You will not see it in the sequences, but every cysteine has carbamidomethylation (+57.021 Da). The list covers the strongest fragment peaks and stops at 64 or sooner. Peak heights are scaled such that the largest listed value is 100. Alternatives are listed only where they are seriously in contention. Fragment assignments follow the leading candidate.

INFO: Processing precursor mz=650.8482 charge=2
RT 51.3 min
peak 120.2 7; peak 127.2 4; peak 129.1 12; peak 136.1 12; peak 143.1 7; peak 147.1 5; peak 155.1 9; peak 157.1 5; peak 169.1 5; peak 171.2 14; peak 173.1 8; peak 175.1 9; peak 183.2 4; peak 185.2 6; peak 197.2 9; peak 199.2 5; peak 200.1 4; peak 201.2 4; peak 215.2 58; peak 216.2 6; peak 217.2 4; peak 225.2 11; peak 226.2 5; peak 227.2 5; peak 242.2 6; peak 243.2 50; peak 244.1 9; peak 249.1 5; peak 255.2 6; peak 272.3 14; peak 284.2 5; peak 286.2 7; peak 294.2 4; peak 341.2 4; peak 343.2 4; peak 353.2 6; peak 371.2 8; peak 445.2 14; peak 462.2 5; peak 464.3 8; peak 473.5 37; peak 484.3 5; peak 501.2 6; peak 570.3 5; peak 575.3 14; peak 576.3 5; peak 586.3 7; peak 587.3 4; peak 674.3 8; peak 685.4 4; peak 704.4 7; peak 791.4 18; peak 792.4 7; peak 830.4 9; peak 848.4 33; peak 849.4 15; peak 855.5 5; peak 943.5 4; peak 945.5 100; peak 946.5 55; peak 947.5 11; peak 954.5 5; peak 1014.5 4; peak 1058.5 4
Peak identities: [(157.1, "y1-18"), (175.1, "y1"), (215.2, "a2"), (225.2, "b2-18"), (243.2, "b2"), (255.2, "y2-17"), (272.3, "y2"), (445.2, "y3-17"), (462.2, "y3"), (464.3, "y8-18(2+)"), (473.5, "y8(2+)"), (575.3, "y4"), (576.3, "y4 13C"), (704.4, "y5"), (791.4, "y6"), (792.4, "y6 13C"), (830.4, "y7-18"), (848.4, "y7"), (849.4, "y7 13C"), (945.5, "y8"), (946.5, "y8 13C"), (1058.5, "y9")]
Best match: ELIPGSELW(kyn)PR
Posterior probability: 90%
Modified residues: oxidation to kynurenine on W9; Formula: C59H93N15O18; Monoisotopic mass: 1299.6823 Da; Precursor mass error: -0.3 ppm; Explained intensity: 65%; Bond coverage: 9 of 10; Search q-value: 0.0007; From protein: Phosphoribosylformylglycinamidine synthase (purL, Q8XA46); Protein positions: 1146-1156; Protein's organism: Escherichia coli; Order taken from the database: E1-L2

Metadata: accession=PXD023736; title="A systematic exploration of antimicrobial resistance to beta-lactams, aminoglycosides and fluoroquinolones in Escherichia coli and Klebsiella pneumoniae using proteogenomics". The analysed material came from Escherichia coli. The sample: material: cell pellet; medium: Mueller-Hinton II broth; time: overnight culture. The proteins had been digested by trypsin. Spectra were acquired by HCD fragmentation; the instrument was Orbitrap Fusion Lumos. Fragment m/z values are accurate only to about 0.5.